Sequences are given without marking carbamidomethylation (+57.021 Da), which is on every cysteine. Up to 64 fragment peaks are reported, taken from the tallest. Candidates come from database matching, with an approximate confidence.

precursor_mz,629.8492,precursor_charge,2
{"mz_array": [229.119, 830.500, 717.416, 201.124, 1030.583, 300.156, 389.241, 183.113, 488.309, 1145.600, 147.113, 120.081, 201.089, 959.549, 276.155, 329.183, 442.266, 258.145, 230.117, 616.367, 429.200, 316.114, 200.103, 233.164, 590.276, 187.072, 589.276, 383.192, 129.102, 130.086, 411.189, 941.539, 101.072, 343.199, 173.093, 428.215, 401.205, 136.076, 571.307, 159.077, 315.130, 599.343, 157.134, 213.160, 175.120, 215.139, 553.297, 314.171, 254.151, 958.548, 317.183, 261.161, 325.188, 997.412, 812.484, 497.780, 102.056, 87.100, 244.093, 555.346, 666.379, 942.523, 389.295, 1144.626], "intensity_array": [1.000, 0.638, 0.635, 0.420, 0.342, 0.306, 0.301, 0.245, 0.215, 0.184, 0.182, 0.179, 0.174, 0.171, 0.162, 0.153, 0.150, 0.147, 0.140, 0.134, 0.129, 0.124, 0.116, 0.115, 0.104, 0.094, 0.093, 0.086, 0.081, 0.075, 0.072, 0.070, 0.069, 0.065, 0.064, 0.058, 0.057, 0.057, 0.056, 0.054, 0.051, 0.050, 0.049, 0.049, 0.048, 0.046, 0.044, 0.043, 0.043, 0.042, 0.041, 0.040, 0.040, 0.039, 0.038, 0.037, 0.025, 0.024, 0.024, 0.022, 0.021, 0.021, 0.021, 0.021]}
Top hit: LDAQ(deam)LTQVLEK (99%)
PTMs: deamidation on Q4; Calculated mass: 1257.6816 Da; Backbone bonds with an ion: 10 of 10; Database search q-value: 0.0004; Source protein: Biotin carboxylase (SMACR_09567, A0A8S8ZG96); Residues: 850-860; Protein's organism: Sordaria macrospora
Annotated peaks: b2 at 229.119, y7 at 830.500, y6 at 717.416, a2 at 201.124, y9 at 1030.583, b3 at 300.156, y3 at 389.241, y4 at 488.309, y10 at 1145.600, y1 at 147.113, int(AQ(deam)) at 201.089, y8 at 959.549, y2 at 276.155, int(TQV) at 329.183, int(LTQV) at 442.266, y2-H2O at 258.145, y5 at 616.367, b4 at 429.200, int(DAQ(deam)) at 316.114, int(DA) at 187.072, y1-H2O at 129.102, y1-NH3 at 130.086, b4-H2O at 411.189, y8-H2O at 941.539, Q immonium at 101.072, int(LTQ) at 343.199, int(AQ(deam)-CO) at 173.093, a4 at 401.205, int(DA-CO) at 159.077, y5-NH3 at 599.343, int(VL) at 213.160, int(LT) at 215.139, int(AQ(deam)L) at 314.171, int(LTQ-H2O) at 325.188, y7-H2O at 812.484, E immonium at 102.056, y8-NH3 at 942.523

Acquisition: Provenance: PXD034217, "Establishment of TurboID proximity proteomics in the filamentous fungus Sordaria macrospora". The sample analysed here came from Sordaria macrospora. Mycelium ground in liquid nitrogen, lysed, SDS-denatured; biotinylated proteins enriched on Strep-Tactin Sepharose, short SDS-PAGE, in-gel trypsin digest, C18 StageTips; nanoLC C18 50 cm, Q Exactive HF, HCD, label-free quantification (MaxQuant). Experimental condition: material: mycelium; medium: Sordaria Westergaard's medium with 50 nM biotin and 40 mg/L arginine; time: 4 days growth; treatment: biotin boost 10 µM, 30 min; extract: biotin affinity purification (Strep-Tactin). Cleavage enzyme: trypsin. Acquired on Q Exactive HF. The software merged each recognised isotope cluster into one peak at charge 1.